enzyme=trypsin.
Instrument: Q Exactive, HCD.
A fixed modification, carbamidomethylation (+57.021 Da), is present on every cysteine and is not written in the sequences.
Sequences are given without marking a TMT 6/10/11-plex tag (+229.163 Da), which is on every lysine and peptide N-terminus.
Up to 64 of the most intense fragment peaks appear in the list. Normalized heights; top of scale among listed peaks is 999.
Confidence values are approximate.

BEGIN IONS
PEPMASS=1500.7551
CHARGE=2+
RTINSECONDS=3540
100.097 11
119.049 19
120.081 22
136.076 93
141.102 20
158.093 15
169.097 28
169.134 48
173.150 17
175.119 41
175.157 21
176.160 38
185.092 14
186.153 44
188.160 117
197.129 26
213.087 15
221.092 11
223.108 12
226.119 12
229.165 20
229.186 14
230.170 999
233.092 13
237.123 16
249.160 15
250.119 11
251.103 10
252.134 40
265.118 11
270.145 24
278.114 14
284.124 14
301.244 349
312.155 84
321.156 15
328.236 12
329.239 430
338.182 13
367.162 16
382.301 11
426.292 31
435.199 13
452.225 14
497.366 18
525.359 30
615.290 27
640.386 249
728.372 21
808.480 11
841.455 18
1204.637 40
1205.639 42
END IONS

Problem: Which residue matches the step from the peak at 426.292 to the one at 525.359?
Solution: For a gap of 99.067, the match is valine (V), with residue mass 99.068.

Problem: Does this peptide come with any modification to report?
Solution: No modifications to list.

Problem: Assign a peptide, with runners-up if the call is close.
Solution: VPVDPATYGQFYGGDSYIILYNYR
Confidence: near certain
Other candidates: none

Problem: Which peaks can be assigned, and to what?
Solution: 230.170 [cleaved tag] | 329.239 [b1] | 301.244 [a1] | 640.386 [b4] | 136.076 [imm Y] | 312.155 [internal PVD] | 169.134 [internal PV-CO] | 1205.639 [y9 isotope] | 175.119 [y1] | 252.134 [internal PAT-H2O] | 1204.637 [y9] | 426.292 [b2] | 525.359 [b3] | 169.097 [internal PA] | 615.290 [y4] | 197.129 [internal PV] | 270.145 [internal PAT] | 120.081 [imm F] | 728.372 [y5] | 141.102 [internal PA-CO] | 841.455 [y6] | 497.366 [a3] | 237.123 [internal TY-CO] | 213.087 [internal DP] | 321.156 [y2-NH3] | 158.093 [y1-NH3] | 284.124 [internal DPA] | 185.092 [internal DP-CO] | 452.225 [y3] | 278.114 [internal YN] | 435.199 [y3-NH3] | 233.092 [internal SY-H2O] | 338.182 [y2] | 223.108 [internal SY-CO] | 808.480 [b6] | 265.118 [internal TY] | 250.119 [internal YN-CO] | 221.092 [internal YG] | 251.103 [internal SY]